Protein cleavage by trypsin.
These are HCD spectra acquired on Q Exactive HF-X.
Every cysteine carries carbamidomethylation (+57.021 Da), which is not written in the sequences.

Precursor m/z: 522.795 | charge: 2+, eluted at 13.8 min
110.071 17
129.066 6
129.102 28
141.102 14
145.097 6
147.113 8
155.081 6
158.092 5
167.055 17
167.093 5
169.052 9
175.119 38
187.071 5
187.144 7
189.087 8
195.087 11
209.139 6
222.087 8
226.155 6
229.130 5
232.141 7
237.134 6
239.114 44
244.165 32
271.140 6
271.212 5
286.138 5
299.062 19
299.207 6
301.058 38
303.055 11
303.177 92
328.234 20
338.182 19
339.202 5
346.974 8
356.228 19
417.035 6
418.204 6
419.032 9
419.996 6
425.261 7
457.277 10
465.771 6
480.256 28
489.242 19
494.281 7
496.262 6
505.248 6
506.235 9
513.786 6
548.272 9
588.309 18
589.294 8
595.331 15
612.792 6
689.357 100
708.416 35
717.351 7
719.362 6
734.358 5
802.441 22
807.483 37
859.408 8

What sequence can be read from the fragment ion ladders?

The neutral mass calculated from the precursor m/z 522.795 and charge 2+ is 1043.575 Da.

y ladder (C-terminus first), start = water + proton (19.018):
y1 175.119: +156.101 = R
y2 303.177: +128.058 = Q
y3 418.204: +115.027 = D
y4 489.242: +71.038 = A
y5 588.309: +99.067 = V
y6 689.357: +101.048 = T
y7 802.441: +113.084 = L/I
Taking the last y ion from MH+ leaves 242.14 = a gap that may be E + L/I, or K + N (this step gives no order)

b ladder, starting at 1.007 for a proton, read from the N-terminus:
b(n) 356.228: +355.221 = an open gap
b(n) 457.277: +101.049 = T

These steps get as far as [gap 242.14]LTVADQR, leaving the gaps open. L is written for L/I.

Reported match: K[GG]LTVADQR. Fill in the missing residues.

Gap 242.14 -> K[GG] (242.138)
Total: 1043.572 Da calculated, 1043.575 Da from the precursor.

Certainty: 0.99
Peaks accounted for:
m/z 158.092: y1-NH3
m/z 175.119: y1
m/z 286.138: VAD internal
m/z 303.177: y2
m/z 328.234: a2
m/z 339.202: b2-NH3
m/z 356.228: b2
m/z 418.204: y3
m/z 457.277: b3
m/z 489.242: y4
m/z 513.786: parent-H2O^2
m/z 588.309: y5
m/z 689.357: y6
m/z 802.441: y7
Another precursor seems to contribute: THVLVSPHR (2+), giving b2 239.114, b3 338.182, y4 496.262, y5 595.331, y6 708.416, y7 807.483